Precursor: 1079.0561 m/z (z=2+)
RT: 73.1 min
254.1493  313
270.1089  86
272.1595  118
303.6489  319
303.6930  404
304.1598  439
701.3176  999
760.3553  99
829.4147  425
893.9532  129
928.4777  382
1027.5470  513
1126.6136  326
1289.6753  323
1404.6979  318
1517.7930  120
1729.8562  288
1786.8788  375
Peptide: GLTVGPDIDYVVVKPANDER
Chance of being right: 0.90
Next best: n/a
Formula: C95H153N25O32
Protein match: Isoleucine--tRNA ligase (ileS, Q8DVD3)
Neutral mass: 2156.098 Da
What each peak is:
254.1493  313 "b3-H2O"
270.1089  86 "GPD internal"
272.1595  118 "b3"
303.6489  319 "none"
303.6930  404 "none"
304.1598  439 "y2"
701.3176  999 "y6"
760.3553  99 "none"
829.4147  425 "y7"
893.9532  129 "y16(2+)"
928.4777  382 "y8"
1027.5470  513 "y9"
1126.6136  326 "y10"
1289.6753  323 "y11"
1404.6979  318 "y12"
1517.7930  120 "y13"
1729.8562  288 "y15"
1786.8788  375 "y16"

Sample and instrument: The sample was prepared from Streptococcus mutans serotype C. Sample details: material: cytoplasmic membrane; medium: Terleckyj defined medium; genotype: wild type. The peptides come from proteins digested with trypsin. Instrument = Q Exactive HF.